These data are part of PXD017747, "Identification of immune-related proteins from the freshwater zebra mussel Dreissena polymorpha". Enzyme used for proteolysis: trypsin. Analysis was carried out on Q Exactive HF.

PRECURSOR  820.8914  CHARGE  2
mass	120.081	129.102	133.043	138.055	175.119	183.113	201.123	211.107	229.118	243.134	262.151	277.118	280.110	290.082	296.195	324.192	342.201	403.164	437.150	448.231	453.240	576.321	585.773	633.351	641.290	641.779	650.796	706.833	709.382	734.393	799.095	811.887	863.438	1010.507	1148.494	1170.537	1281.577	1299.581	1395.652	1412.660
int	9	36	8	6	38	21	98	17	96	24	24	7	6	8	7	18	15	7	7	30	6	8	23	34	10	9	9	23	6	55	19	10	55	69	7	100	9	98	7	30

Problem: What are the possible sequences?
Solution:
1. EVIEC(+57.02)FETGKWSR	0.99

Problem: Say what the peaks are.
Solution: 120.081 imm(F), 133.043 imm(C(cam)), 175.119 y1, 201.123 a2, 211.107 b2-18, 229.118 b2, 243.134 int IE, 262.151 y2, 277.118 int FE, 290.082 int EC(+57.02), 324.192 b3-18, 342.201 b3, 403.164 int IEC(+57.02), 437.150 int EC(+57.02)F, 448.231 y3, 576.321 y4, 585.773 y9(2+), 633.351 y5, 641.290 y10-18(2+), 641.779 y10-17(2+), 706.833 y11(2+), 734.393 y6, 811.887 precursor-18(2+), 863.438 y7, 1010.507 y8, 1170.537 y9, 1281.577 y10-18, 1299.581 y10, 1412.660 y11

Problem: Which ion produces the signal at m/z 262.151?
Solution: m/z 262.151, ion y2, the last 2 residues (SR), charge 1+.

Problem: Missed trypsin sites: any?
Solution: Uncut after K10; total 1.

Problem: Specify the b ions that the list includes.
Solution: b2 and b3.